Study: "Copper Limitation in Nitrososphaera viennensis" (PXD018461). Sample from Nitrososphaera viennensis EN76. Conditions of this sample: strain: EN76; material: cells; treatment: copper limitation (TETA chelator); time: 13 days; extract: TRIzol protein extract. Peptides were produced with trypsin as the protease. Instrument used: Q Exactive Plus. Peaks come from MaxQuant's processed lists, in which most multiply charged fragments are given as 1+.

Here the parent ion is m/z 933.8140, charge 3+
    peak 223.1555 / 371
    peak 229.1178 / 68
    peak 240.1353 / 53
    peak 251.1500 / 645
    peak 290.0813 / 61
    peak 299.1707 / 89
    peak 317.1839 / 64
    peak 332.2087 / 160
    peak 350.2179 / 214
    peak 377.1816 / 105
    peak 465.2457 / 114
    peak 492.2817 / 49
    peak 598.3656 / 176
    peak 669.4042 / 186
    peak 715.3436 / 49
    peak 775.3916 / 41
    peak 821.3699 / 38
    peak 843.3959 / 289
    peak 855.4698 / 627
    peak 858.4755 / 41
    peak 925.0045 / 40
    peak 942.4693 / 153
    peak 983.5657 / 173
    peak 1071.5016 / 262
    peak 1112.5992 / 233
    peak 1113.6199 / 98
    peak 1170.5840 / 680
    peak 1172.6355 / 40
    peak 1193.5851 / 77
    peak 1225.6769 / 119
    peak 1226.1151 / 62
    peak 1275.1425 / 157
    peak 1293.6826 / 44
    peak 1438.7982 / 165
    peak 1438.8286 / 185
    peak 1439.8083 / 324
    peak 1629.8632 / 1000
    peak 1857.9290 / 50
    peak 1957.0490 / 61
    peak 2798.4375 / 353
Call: HLVDSYQVEVPSGYIEKGEAPLAAAR - 0.99
Modified residues: none
Chemical formula: C125H195N33O40
Calculated monoisotopic mass: 2798.4239 Da
Mass error: -1.3 ppm
Intensity explained: 75%
Cleavages seen: 14 of 25
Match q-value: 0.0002
Protein: Nudix hydrolase domain-containing protein (NVIE_020960, A0A060HT90)
Protein positions: 68-93
Species: Nitrososphaera viennensis
Neutral mass: 2798.420 Da
Peak labels: y_16 1629.8632 | b_10 1170.5840 | b_2 251.1500 | y_9 855.4698 | a_2 223.1555 | b_7 843.3959 | b_9 1071.5016 | y_11 1112.5992 | b_3 350.2179 | y_7 669.4042 | y_6 598.3656 | y_10 983.5657 | b_3-H2O 332.2087 | y_24²⁺ 1275.1425 | b_8 942.4693 | y_12 1225.6769 | b_4 465.2457 | int(VE) 229.1178 | y_19 1957.0490 | b_6 715.3436 | y_10²⁺ 492.2817